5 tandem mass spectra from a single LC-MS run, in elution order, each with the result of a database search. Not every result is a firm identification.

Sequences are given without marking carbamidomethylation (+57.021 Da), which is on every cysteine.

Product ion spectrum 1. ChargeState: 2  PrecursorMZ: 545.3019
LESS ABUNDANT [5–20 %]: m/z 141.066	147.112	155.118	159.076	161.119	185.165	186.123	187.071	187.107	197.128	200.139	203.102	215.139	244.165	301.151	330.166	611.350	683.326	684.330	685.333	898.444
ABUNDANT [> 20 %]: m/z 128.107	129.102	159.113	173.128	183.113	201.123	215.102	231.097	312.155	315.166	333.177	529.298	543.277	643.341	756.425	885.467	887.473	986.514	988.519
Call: KADVIMLDGK
Reliability: very weak, 35%
Marked peaks:
  129.102 y1-H2O
  147.112 y1
  183.113 b2-NH3
  186.123 y2-H2O
  187.107 y2-NH3
  200.139 b2
  301.151 y3-H2O
  315.166 b3

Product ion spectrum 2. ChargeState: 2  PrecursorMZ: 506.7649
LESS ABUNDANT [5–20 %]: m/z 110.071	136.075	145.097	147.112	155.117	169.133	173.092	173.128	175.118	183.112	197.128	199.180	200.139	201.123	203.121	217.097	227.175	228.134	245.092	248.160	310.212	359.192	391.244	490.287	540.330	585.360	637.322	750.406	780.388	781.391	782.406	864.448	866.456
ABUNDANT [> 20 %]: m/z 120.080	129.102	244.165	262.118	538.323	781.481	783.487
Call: no confident match

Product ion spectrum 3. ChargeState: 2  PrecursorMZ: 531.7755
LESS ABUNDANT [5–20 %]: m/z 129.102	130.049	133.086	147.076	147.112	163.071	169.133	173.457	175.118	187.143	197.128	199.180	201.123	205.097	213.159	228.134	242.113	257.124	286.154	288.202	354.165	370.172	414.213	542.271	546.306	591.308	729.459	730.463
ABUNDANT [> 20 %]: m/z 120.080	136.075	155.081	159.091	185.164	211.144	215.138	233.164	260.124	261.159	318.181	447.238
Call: not identified

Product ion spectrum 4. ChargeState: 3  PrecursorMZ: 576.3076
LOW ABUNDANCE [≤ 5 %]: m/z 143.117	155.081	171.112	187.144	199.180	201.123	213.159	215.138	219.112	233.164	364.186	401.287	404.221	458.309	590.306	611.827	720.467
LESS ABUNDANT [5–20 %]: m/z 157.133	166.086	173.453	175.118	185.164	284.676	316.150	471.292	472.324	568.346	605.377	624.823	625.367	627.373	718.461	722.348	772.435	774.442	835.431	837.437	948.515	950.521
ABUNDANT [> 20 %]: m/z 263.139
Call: unknown

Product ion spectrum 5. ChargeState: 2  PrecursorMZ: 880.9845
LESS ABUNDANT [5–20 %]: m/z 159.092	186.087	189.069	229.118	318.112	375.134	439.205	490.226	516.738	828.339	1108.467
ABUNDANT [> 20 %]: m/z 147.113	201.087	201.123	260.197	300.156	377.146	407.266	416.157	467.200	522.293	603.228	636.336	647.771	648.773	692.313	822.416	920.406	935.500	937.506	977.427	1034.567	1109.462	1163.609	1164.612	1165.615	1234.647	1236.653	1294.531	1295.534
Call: no peptide assigned

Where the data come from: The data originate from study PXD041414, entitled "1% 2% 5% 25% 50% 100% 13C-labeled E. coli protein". Taxon: Escherichia coli. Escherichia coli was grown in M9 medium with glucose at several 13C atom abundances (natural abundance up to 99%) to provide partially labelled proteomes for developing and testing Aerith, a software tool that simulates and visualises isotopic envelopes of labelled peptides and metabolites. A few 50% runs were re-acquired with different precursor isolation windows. E. coli grown in M9 with 12C/13C glucose mixes; TCA-acetone protein extraction, FASP trypsin digestion; UltiMate 3000 nanoLC with Orbitrap Fusion Tribrid, data-dependent acquisition. The sample: material: cells; medium: M9 minimal medium with glucose; extract: TCA-acetone protein extract, FASP tryptic digest; treatment: 13C-glucose labelling; dose: 5% 13C atom abundance. The digesting enzyme was trypsin. Fragmentation: HCD; instrument: Orbitrap Fusion.